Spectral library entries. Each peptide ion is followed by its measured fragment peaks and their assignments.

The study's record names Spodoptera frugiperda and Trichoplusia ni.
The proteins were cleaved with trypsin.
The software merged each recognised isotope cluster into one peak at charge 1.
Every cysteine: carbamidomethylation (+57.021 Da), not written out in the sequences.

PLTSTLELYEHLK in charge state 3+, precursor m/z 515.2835
110.071: 100 <immonium H>
120.081: 74
129.102: 29 <y1-H2O>
130.086: 17 <y1-NH3>
136.076: 99 <immonium Y>
147.113: 24 <y1>
175.119: 22
183.149: 52 <a2>
187.144: 25 <internal-LT-CO>
197.128: 11 <internal-LT-H2O>
201.123: 73
211.144: 32 <b2>
215.139: 26 <internal-LT>
223.155: 10 <internal-HL-CO>
235.118: 12
249.098: 9 <internal-EH-H2O>
251.150: 27 <internal-HL>
260.196: 14 <y2>
267.108: 20 <internal-EH>
268.163: 10
272.120: 15
285.135: 10
294.181: 13 <b3-H2O>
312.191: 30 <b3>
381.213: 10 <b4-H2O>
397.255: 31 <y3>
430.171: 29 <internal-YEH>
464.248: 23
482.258: 28 <b5-H2O>
500.271: 11 <b5>
523.217: 9
526.298: 18 <y4>
543.254: 19 <internal-LYEH>
654.292: 15
689.360: 52 <y5>
756.312: 12
785.362: 11
802.447: 29 <y6>
913.478: 18 <y7-H2O>
931.486: 18 <y7>
Posterior probability: 0.99

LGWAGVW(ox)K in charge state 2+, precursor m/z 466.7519
110.072: 44
120.081: 79
129.102: 51 <y1-H2O>
130.065: 71
130.086: 36 <y1-NH3>
132.081: 10
136.076: 31
143.118: 28 <a2>
146.060: 14
147.113: 42 <y1>
158.093: 10
159.092: 100 <immonium W>
170.060: 28
171.113: 32 <b2>
175.087: 69
175.119: 44
183.055: 60
185.071: 28
185.165: 11
188.139: 9
197.128: 9
199.181: 9
200.139: 13
221.092: 20
228.134: 12 <internal-AGV>
244.109: 14
288.203: 12
294.181: 14
313.166: 12
331.176: 44 <y2-H2O>
349.187: 69 <y2>
448.256: 11 <y3>
456.292: 14
505.278: 35 <y4>
576.315: 55 <y5>
639.265: 15
745.363: 13 <y6-NH3>
762.396: 12 <y6>
813.454: 9
819.414: 50 <y7>
Posterior probability: 0.90

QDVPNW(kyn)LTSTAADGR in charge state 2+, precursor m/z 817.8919
110.072: 5
120.081: 4
129.103: 6
136.076: 5
147.113: 6
175.119: 8 <y1>
198.088: 5
212.103: 17 <internal-PN>
216.098: 8 <a2>
226.082: 23 <b2-H2O>
227.066: 11 <b2-NH3>
232.140: 56 <y2>
244.093: 51 <b2>
263.106: 11
280.129: 6
298.138: 5
305.124: 4 <internal-NW(kyn)>
317.218: 5
325.151: 11 <b3-H2O>
326.132: 7 <b3-NH3>
343.161: 28 <b3>
347.167: 5 <y3>
385.149: 6
402.179: 29 <internal-PNW(kyn)>
418.205: 8 <y4>
487.265: 7
489.242: 6 <y5>
541.279: 4
559.288: 5
574.357: 5
590.287: 8 <y6>
677.321: 22 <y7>
778.368: 39 <y8>
800.474: 4
891.453: 26 <y9>
1081.527: 14 <y10>
1195.571: 13 <y11>
1274.611: 6 <y12-H2O>
1292.623: 100 <y12>
1616.767: 8
Posterior probability: 0.90

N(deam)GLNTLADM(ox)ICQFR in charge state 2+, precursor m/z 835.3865
110.072: 9
120.081: 33 <immonium F>
129.102: 13
136.076: 9
147.113: 11
175.119: 32 <y1>
198.087: 9
216.098: 19
228.134: 13
233.164: 10
240.134: 14
242.150: 12
258.145: 15 <a3>
284.159: 11
286.139: 12 <b3>
311.171: 11 <internal-LNT-H2O>
322.187: 14 <y2>
329.182: 10 <internal-LNT>
355.160: 10
400.180: 9 <b4>
416.228: 8
443.176: 11
450.245: 14 <y3>
466.192: 10
483.219: 17 <b5-H2O>
484.206: 14 <b5-NH3>
551.284: 10
596.302: 11 <b6-H2O>
610.276: 32 <y4>
723.359: 17 <y5>
806.396: 38 <y6-CH4SO>
870.391: 14 <y6>
921.422: 48 <y7-CH4SO>
985.421: 24 <y7>
992.460: 100 <y8-CH4SO>
1056.459: 44 <y8>
1105.547: 46 <y9-CH4SO>
1169.537: 12 <y9>
1206.593: 29 <y10-CH4SO>
1320.633: 10 <y11-CH4SO>
Posterior probability: 0.98